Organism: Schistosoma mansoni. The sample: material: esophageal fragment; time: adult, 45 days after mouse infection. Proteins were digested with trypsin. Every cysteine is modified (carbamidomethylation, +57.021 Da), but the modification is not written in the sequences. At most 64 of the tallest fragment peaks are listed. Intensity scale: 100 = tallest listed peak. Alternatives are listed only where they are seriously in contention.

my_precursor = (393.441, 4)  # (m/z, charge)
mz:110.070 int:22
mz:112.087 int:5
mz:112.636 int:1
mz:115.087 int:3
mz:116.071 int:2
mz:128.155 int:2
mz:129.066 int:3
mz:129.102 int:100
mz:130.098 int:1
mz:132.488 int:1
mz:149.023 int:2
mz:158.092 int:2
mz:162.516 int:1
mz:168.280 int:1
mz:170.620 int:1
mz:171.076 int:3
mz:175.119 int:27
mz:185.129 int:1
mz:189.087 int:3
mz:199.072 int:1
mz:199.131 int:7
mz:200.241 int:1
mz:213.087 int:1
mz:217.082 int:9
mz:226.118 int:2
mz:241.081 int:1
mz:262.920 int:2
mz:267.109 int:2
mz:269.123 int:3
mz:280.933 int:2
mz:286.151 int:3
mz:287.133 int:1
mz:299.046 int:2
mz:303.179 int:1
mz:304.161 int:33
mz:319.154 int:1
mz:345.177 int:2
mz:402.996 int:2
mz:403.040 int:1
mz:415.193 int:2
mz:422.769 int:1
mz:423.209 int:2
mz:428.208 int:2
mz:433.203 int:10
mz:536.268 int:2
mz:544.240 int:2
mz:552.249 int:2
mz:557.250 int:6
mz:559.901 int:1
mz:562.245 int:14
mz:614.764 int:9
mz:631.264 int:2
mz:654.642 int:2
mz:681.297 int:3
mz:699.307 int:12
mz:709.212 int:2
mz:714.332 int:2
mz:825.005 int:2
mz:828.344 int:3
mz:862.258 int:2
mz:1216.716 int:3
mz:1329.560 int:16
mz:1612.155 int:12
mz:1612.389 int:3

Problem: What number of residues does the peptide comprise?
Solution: It contains 12 residues.

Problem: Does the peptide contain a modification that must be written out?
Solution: Negative.

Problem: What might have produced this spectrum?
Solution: LKTDEERHEEER
Match probability: 99%

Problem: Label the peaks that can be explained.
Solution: 304.161 -> y2 | 175.119 -> y1 | 110.070 -> Imm-H | 1329.560 -> y10 | 562.245 -> y4 | 699.307 -> y5 | 433.203 -> y3 | 217.082 -> internal-TD | 614.764 -> y9(2+) | 557.250 -> y8(2+) | 112.087 -> Imm-R-NH3 | 681.297 -> y5-H2O | 189.087 -> internal-TD-CO | 286.151 -> y2-H2O | 428.208 -> y6(2+) | 267.109 -> internal-HE | 544.240 -> y4-H2O | 158.092 -> y1-NH3 | 415.193 -> y3-H2O | 345.177 -> internal-KTD | 552.249 -> internal-EERH | 423.209 -> b10(3+) | 287.133 -> y2-NH3 | 199.072 -> internal-TD-H2O

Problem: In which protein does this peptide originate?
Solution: 26S protease regulatory subunit, putative (A0A3Q0KT73), residues 81 to 92 (shared; other genes: 1).

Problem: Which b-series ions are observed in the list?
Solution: b10.

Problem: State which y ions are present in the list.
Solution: y1, y2, y3, y4, y5, y6, y8, y9 and y10.

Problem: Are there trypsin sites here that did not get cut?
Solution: The number of missed sites is 2: after K2 and R7.